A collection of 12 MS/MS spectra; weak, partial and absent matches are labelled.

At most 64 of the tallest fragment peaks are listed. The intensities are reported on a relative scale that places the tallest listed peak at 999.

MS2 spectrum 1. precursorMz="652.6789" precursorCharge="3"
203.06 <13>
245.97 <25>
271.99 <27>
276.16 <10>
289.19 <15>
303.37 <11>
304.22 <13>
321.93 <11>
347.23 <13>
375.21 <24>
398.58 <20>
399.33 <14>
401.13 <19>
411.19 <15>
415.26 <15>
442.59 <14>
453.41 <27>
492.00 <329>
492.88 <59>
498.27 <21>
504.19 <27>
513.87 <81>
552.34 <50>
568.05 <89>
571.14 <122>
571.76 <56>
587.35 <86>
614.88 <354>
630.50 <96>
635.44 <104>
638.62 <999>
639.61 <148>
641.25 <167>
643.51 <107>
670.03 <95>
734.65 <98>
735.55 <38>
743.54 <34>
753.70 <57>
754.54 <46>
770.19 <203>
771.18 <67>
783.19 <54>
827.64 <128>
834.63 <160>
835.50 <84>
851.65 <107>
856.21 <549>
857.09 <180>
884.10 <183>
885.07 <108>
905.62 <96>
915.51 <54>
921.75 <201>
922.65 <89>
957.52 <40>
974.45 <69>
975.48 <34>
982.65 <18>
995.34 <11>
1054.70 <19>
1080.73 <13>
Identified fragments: {"y(9)": 982.65, "y(9)^2": 492.00, "y(12)^2 +IKD": 670.03, "y(13)^2 +E": 734.65, "y(14)^2 +A": 770.19, "y(14)^3": 513.87, "y(15)^2 +D": 827.64, "y(17)^2 +MG": 921.75, "y(17)^3": 614.88, "b(9)": 974.45, "b(17)^2": 905.62, "b(11)-H2O^2": 571.76, "y(16)^3 or b(16)^3": 571.14, "y(16)^2 or b(16)^2": 856.21, "b(9) M+1": 975.48}
Match: (+43.01)-AMGDAEIKDGERLPLAVK (prob. 80%)

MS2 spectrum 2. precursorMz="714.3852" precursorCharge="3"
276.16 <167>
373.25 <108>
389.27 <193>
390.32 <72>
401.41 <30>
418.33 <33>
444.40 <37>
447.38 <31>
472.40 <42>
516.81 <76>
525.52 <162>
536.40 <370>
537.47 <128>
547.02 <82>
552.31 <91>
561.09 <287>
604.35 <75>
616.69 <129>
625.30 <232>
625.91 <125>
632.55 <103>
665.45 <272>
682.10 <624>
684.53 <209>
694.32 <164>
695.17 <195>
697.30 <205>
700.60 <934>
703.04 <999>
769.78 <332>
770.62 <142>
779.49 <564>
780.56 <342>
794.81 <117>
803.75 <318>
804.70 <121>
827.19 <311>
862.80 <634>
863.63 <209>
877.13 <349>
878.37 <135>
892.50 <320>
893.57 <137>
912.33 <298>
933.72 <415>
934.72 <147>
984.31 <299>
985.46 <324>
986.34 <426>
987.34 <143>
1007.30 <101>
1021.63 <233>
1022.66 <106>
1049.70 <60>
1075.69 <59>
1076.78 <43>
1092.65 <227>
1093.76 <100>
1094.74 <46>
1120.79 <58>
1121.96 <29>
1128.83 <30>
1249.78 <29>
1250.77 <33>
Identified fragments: {"y(2) +TR": 276.16, "y(3) +L": 389.27, "y(4) +F": 536.40, "y(5) +E": 665.45, "y(6) +N": 779.49, "y(7) +L": 892.50, "y(8) +E": 1021.63, "y(9) +A": 1092.65, "y(9)^2": 547.02, "y(11)^2 +FK": 684.53, "y(13)^2 +GI": 769.78, "y(14)^2 +D": 827.19, "y(15)^2 +A": 862.80, "y(16)^2 +V": 912.33, "y(17)^2 +F": 985.46, "b(3) +(+43.01)-KFV": 418.33, "b(5) +AD": 604.35, "b(9)": 1049.70, "b(9)^2": 525.52, "b(10) +A": 1120.79, "b(10)^2": 561.09, "b(11) +E": 1249.78, "b(11)^2": 625.30, "b(12)^2 +L": 682.10, "b(14)^2 +NE": 803.75, "b(15)^2 +F": 877.13, "b(16)^2 +L": 933.72, "b(17)^2 +T": 984.31, "y(9)-NH3": 1075.69, "b(4)-NH3": 472.40, "y(4) M+1": 537.47, "y(6) M+1": 780.56, "y(8) M+1": 1022.66, "y(9)-NH3 M+1": 1076.78, "y(9) M+1": 1093.76, "b(10) M+1": 1121.96}
Match: (+43.01)-KFVADGIFKAELNEFLTR (prob. 80%) / K(+43.01)FVADGIFKAELNEFLTR (prob. 10%)

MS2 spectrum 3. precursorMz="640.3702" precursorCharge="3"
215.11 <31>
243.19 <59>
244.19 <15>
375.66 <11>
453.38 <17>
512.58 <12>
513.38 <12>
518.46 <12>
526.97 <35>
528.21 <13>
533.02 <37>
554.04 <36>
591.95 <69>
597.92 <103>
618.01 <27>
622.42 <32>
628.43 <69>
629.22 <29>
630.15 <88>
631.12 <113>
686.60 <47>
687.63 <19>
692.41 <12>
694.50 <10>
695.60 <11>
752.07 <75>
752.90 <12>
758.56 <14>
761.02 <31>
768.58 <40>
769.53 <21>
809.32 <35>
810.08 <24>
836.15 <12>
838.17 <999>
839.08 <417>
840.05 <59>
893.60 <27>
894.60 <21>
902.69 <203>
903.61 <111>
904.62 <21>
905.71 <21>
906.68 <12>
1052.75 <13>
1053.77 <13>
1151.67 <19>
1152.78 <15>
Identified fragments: nothing assigned
Match: no confident match

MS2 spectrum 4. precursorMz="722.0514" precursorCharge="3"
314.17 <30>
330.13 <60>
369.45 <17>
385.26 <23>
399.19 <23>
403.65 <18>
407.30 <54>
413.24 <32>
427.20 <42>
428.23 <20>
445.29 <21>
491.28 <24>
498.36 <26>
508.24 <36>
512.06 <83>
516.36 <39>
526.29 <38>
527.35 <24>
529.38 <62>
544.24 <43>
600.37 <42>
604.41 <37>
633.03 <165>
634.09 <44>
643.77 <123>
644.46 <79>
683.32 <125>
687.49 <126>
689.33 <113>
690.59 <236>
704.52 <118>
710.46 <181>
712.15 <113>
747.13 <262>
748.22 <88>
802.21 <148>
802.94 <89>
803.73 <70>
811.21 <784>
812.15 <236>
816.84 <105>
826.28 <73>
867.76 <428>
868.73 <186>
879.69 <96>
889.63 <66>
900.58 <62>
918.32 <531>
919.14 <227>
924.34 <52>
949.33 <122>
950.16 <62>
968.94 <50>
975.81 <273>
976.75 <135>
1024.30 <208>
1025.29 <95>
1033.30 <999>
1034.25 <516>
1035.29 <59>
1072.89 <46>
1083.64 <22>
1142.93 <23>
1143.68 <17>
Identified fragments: {"y(3) +FIK": 407.30, "y(9)^2": 512.06, "y(11)^2 +LE": 633.03, "y(12)^2 +D": 690.59, "y(13)^2 +I": 747.13, "y(14)^2 +Q": 811.21, "y(15)^2 +I": 867.76, "y(16)^2 +T": 918.32, "y(17)^2 +D": 975.81, "y(18)^2 +N(+0.98)": 1033.30, "y(18)^3": 689.33, "b(3) +VN(+0.98)D": 330.13, "b(5) +TI": 544.24, "b(8) +QID": 900.58, "b(16)^2": 879.69, "b(4)-H2O": 413.24, "b(5)-H2O": 526.29}
Match: VN(+0.98)DTIQIDLETGKITDFIK (prob. 95%)
Molecular formula: C96H158N22O34

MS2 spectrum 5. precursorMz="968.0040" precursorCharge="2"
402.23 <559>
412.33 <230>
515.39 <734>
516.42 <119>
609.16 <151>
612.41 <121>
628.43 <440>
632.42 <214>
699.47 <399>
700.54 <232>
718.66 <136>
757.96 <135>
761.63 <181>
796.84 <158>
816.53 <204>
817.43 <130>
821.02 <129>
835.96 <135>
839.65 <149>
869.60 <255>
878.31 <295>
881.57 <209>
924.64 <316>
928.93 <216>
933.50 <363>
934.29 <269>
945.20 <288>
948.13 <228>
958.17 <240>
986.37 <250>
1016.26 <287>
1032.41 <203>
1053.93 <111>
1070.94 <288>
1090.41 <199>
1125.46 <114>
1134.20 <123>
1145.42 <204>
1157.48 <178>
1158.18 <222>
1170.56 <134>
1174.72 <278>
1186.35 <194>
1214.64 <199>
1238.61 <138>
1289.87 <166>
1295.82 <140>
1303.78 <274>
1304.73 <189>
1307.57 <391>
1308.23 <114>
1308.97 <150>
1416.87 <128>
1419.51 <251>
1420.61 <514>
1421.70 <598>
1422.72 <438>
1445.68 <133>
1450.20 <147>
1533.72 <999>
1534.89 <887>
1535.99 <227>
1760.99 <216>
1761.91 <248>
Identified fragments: {"y(3) +QVR": 402.23, "y(4) +L": 515.39, "y(5) +L": 628.43, "y(6) +A": 699.47, "y(10)": 1174.72, "y(11) +E": 1303.78, "y(12) +I": 1416.87, "y(14)^2 +SQ": 816.53, "b(5)": 632.42, "b(11)": 1307.57, "b(12) +L": 1420.61, "b(13) +L": 1533.72, "b(15) +QV": 1760.99, "y(4) M+1": 516.42, "y(6) M+1": 700.54, "y(11) M+1": 1304.73, "b(13) M+1": 1534.89, "b(15) M+1": 1761.91}
Match: (+43.01)-FLSQIESDC(+57.02)LALLQVR (prob. 90%)
Molecular formula: C84H139N23O27S

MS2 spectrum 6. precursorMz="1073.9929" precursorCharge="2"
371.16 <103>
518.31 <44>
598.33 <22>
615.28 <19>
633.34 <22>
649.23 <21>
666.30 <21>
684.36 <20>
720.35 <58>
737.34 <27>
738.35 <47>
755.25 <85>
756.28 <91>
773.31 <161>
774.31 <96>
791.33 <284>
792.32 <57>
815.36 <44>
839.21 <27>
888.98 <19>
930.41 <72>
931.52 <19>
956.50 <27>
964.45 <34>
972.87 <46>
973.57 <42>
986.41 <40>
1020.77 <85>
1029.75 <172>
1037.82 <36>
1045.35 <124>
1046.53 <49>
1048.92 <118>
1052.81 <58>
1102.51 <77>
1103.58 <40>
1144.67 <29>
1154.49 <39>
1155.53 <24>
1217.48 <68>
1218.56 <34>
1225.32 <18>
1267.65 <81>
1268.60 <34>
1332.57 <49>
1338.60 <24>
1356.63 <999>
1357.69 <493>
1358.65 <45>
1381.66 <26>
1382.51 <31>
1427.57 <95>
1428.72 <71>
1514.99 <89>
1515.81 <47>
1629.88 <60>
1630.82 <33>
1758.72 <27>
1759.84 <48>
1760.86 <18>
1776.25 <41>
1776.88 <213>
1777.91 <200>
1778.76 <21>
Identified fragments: {"y(5)": 518.31, "y(8) +PEA": 815.36, "y(9) +D": 930.41, "y(10) +D": 1045.35, "y(11) +V": 1144.67, "y(13) +PD": 1356.63, "y(14) +A": 1427.57, "y(15) +S": 1514.99, "b(6)": 633.34, "b(7) +S": 720.35, "b(8) +A": 791.33, "b(11) +PDV": 1102.51, "b(12) +D": 1217.48, "b(13) +D": 1332.57, "b(16) +PEA": 1629.88, "b(17) +F": 1776.88, "b(20)^2 +PAL": 1029.75, "y(13)-H2O": 1338.60, "b(6)-H2O": 615.28, "b(8)-H2O": 773.31, "b(10)-NH3": 986.41, "b(17)-H2O": 1758.72, "y(4) or b(3)-NH3": 371.16, "b(8) M+1": 792.32, "y(9) M+1": 931.52, "y(10) M+1": 1046.53, "b(11) M+1": 1103.58, "b(12) M+1": 1218.56, "y(13) M+1": 1357.69, "y(14) M+1": 1428.72, "y(15) M+1": 1515.81, "b(16) M+1": 1630.82, "b(17) M+1": 1777.91}
Match: TDK(+43.01)SSASAPDVDDPEAFPALA (prob. 65%) / (+43.01)-TDKSSASAPDVDDPEAFPALA (prob. 20%)

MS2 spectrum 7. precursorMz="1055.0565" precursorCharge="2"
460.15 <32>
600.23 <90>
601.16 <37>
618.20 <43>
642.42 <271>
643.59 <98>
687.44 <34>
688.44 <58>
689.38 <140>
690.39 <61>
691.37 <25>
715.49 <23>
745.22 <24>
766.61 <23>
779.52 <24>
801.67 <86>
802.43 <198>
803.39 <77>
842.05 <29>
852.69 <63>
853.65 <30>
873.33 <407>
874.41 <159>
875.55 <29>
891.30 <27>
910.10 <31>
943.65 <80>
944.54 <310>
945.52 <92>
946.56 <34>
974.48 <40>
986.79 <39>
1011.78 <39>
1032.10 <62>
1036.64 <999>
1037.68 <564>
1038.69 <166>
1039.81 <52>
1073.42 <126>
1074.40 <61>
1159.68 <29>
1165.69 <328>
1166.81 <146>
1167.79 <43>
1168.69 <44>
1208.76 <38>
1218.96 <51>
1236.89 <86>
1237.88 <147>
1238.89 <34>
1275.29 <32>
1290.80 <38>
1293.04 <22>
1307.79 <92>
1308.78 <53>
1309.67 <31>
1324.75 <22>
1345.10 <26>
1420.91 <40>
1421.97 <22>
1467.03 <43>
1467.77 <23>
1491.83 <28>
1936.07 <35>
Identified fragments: {"y(6)": 642.42, "y(8) +PL": 852.69, "y(10) +PS": 1036.64, "y(11) +E": 1165.69, "y(12) +A": 1236.89, "y(13) +A": 1307.79, "y(14) +L": 1420.91, "y(15) +A": 1491.83, "b(4)": 460.15, "b(6) +SA": 618.20, "b(7) +A": 689.38, "b(8) +L": 802.43, "b(9) +A": 873.33, "b(10) +A": 944.54, "b(11) +E": 1073.42, "b(15)": 1467.77, "y(13)-NH3": 1290.80, "b(6)-H2O": 600.23, "b(6)-H2O M+1": 601.16, "y(6) M+1": 643.59, "b(7) M+1": 690.39, "b(8) M+1": 803.39, "y(8) M+1": 853.65, "b(9) M+1": 874.41, "b(10) M+1": 945.52, "y(10) M+1": 1037.68, "b(11) M+1": 1074.40, "y(11) M+1": 1166.81, "y(13) M+1": 1308.78, "y(14) M+1": 1421.97}
Match: (+43.01)-DVMASAALAAEPSPLPGSLIR (prob. 40%)

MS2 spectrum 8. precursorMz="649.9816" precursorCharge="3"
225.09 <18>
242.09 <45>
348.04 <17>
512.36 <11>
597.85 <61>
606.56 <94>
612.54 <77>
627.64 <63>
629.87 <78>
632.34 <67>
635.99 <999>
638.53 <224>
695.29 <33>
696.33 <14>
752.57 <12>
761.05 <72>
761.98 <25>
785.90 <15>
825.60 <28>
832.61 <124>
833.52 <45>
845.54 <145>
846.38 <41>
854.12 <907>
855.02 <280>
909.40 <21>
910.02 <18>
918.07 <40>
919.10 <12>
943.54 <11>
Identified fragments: {"y(5)": 638.53, "y(6) +G": 695.29, "y(12)^2": 761.05, "y(13)^2 +E": 825.60, "y(14)^2 +G": 854.12, "y(15)^2 +Q": 918.07, "y(15)^3": 612.54, "b(2) +IQ": 242.09, "b(10)^2": 627.64, "y(6) M+1": 696.33}
Match: IQGEYK(+43.01)YTQVGPDHNR (prob. 80%)

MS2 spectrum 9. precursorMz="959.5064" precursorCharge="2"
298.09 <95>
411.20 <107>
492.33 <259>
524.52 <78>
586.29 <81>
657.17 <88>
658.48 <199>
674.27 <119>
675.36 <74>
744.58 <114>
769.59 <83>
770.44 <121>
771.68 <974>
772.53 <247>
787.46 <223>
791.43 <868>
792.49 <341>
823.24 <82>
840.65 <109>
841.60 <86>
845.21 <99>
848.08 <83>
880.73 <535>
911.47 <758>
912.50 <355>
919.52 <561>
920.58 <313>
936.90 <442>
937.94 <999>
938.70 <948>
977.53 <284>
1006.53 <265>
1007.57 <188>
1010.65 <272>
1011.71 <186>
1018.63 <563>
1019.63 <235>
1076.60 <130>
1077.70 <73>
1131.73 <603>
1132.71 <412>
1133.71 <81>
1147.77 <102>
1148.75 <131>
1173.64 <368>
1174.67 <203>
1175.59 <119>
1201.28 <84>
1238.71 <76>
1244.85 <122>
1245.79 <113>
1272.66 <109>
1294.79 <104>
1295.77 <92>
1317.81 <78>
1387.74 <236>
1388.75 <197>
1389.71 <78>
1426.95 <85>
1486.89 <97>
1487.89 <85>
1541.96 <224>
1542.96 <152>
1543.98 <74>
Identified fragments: {"y(4)": 492.33, "y(7) +PSD": 791.43, "y(8) +K": 919.52, "y(9) +V": 1018.63, "y(10) +I": 1131.73, "y(11) +I": 1244.85, "y(12)^2 +A": 658.48, "y(14) +PE": 1541.96, "y(14)^2": 771.68, "y(15)^2 +F": 845.21, "y(16)^2 +A": 880.73, "b(6)": 674.27, "b(7) +I": 787.46, "b(5)-NH3": 586.29, "b(12)-NH3": 1294.79, "b(14)^2 or b(7)-NH3": 770.44, "y(13)-H2O or b(13)": 1426.95, "y(7) M+1": 792.49, "y(8) M+1": 920.58, "y(9) M+1": 1019.63, "y(10) M+1": 1132.71, "y(11) M+1": 1245.79, "b(12)-NH3 M+1": 1295.77, "y(14) M+1": 1542.96}
Match: (+43.01)-DAFPEAIIVKPSDIFGR (prob. 80%)

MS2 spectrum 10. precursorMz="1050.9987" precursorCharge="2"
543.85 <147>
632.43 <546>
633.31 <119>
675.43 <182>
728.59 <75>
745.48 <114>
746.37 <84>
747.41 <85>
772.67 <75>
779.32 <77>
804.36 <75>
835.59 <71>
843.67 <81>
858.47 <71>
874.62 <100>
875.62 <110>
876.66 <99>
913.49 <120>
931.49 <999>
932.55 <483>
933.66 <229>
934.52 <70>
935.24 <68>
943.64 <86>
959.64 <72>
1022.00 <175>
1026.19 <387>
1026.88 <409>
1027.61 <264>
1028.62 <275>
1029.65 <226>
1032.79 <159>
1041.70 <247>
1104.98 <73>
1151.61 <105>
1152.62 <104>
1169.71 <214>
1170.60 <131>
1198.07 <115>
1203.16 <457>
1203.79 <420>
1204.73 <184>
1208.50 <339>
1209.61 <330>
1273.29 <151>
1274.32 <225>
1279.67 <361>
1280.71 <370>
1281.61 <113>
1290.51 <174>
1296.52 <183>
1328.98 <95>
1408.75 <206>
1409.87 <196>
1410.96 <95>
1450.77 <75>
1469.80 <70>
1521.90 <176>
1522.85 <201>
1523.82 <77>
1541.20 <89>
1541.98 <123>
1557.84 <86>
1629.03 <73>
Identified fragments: {"y(5)": 632.43, "y(6) +D": 747.41, "y(8) +PS": 931.49, "y(10) +YN(+0.98)": 1209.61, "y(11) +A": 1280.71, "y(13) +LE": 1522.85, "y(14)^2 +Y": 843.67, "y(16)^2 +LS": 943.64, "b(13)": 1469.80, "y(8)-H2O": 913.49, "b(6)-NH3": 675.43, "b(7)-NH3": 804.36, "b(8)-H2O": 874.62, "b(8)-NH3": 875.62, "a(9)": 1027.61, "y(5) M+1": 633.31, "y(8) M+1": 932.55, "y(11) M+1": 1281.61, "y(13) M+1": 1523.82}
Match: QSLSYLEAYN(+0.98)PSDGTWLR (prob. 80%) / Q(+0.98)SLSYLEAYNPSDGTWLR (prob. 5%)

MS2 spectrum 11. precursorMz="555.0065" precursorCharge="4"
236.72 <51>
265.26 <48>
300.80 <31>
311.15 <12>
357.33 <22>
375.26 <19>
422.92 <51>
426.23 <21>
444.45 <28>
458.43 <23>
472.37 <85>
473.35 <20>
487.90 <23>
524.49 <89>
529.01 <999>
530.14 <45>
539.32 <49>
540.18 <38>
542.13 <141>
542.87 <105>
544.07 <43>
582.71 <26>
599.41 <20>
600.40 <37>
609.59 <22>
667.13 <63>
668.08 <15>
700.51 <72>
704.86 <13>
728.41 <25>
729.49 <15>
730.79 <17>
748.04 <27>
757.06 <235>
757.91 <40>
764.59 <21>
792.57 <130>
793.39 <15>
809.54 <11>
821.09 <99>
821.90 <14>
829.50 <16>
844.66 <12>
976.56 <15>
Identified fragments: {"y(4)": 472.37, "y(4)^2": 236.72, "y(5) +G": 529.01, "y(5)^2": 265.26, "y(6) +A": 600.40, "y(6)^2": 300.80, "y(4) M+1": 473.35, "y(5) M+1": 530.14}
Match: (+57.02)-EHINLGC(+57.02)DMDFDIAGPSIR (prob. 25%) / EH(+57.02)INLGC(+57.02)DMDFDIAGPSIR (prob. 5%)

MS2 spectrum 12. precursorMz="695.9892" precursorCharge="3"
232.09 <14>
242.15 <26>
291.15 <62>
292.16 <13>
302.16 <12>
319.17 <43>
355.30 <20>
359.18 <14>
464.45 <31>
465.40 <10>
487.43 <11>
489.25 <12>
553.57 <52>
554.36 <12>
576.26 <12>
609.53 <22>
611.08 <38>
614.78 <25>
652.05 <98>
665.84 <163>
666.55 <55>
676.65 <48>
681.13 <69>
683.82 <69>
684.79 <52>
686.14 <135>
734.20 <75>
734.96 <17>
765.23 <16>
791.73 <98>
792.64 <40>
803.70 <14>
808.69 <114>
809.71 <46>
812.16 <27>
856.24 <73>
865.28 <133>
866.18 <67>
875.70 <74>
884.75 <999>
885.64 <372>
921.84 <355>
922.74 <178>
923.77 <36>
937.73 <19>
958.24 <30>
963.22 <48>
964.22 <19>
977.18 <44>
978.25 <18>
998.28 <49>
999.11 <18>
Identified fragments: {"y(4)": 464.45, "y(9)^2": 553.57, "y(10)^2 +D": 611.08, "y(13)^2 +DMD": 791.73, "y(14)^2 +E": 856.24, "y(15)^2 +G": 884.75, "y(16)^2 +F": 958.24, "b(2) +(+57.02)-NF": 319.17, "b(13)^2": 812.16, "b(8)-H2O": 963.22, "a(2)": 291.15, "y(4) M+1": 465.40, "b(8)-H2O M+1": 964.22}
Match: (+57.02)-NFGEDMDDERLKDLFGK (prob. 60%)

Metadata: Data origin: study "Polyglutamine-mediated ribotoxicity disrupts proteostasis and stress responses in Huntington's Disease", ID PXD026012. Organisms in this study: Homo sapiens and Mus musculus. The study asks how polyglutamine-expanded huntingtin disrupts translation, leading to ribosome pausing, collisions and eIF5A depletion in Huntington's disease models. Proteomics was done on isolated polysomes, including RNase-digested polysomes, and on detergent-resistant aggregate fractions from HD mouse brain and cultured cells. Proteins were digested with trypsin. MS2 resolution: low (0.5 m/z tolerance).